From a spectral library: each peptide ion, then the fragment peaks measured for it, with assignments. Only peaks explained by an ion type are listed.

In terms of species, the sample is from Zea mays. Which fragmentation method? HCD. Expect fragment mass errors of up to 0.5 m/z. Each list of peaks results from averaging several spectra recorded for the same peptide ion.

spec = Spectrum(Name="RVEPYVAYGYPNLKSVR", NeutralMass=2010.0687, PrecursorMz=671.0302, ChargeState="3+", msms=[(136.0,780,"Imm-Y"),(175.1,165,"y1+"),(407.4,316,"y7++"),(489.0,180,"y8++"),(602.4,104,"y5+"),(627.4,141,"b5-H2O+"),(645.5,378,"b5+"),(646.3,105,"b5+ 13C"),(716.5,229,"y6+"),(744.5,376,"b6+"),(813.6,999,"y7+"),(814.7,253,"y7+ 13C"),(815.6,477,"b7+"),(816.6,133,"b7+ 13C"),(1033.7,211,"y9+"),(1035.6,445,"b9+"),(1036.6,145,"b9+ 13C"),(1196.8,123,"y10+"),(1198.6,153,"b10+")])
Conf.: almost certain